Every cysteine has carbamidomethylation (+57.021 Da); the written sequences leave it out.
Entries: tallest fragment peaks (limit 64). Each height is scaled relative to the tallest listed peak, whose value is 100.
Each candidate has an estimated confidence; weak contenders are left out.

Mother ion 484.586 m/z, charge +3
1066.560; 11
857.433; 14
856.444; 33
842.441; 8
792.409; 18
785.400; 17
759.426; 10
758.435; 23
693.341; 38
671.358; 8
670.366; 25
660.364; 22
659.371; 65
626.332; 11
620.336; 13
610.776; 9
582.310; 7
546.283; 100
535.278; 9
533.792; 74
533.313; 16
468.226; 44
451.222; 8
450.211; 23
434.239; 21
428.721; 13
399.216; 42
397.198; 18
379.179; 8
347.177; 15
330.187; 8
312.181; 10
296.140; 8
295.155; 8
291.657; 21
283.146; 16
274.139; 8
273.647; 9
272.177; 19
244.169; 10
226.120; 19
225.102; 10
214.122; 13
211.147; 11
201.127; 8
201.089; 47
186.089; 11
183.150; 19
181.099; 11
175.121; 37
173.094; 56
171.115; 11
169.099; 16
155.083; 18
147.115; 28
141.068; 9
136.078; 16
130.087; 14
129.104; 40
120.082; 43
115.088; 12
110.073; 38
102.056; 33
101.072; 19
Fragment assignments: 175.121 -> y1, 434.239 -> y4, 533.313 -> y5, 670.366 -> y6, 785.400 -> y7, 856.444 -> y8, 428.721 -> y8^2+, 1066.560 -> y10, 533.792 -> y10^2+, 626.332 -> y12^2+, 201.089 -> b2, 330.187 -> y3-NH3, 582.310 -> y11-NH3^2+, 451.222 -> b9-H2O^2+, 173.094 -> a2, 283.146 -> internal ANP, 102.056 -> imm E, 110.073 -> imm H
Proposed peptides:
* AEANPLADHVSATR | confident
Modifications: none; Chemical formula: C60H98N20O22; Monoisotopic mass: 1450.7165 Da; Share of listed intensity explained: 34%; Cleavages seen: 8 of 13; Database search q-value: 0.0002; Protein match: E3 ubiquitin-protein ligase MARCHF5 (MARCHF5, Q9NX47); Location: 195-208; Protein's organism: Homo sapiens; Cleavage: one end was not made by the enzyme; Order not fixed by the main ion series: A1-E2, A3-N4, P5-L6, S11-T13

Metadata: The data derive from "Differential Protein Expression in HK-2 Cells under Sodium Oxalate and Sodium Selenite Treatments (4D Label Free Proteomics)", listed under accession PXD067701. Source species: Homo sapiens. Sample conditions: strain: HK-2; material: cells. Cleavage enzyme: trypsin. The mass spectrometer used was Q Exactive, with HCD as the fragmentation method.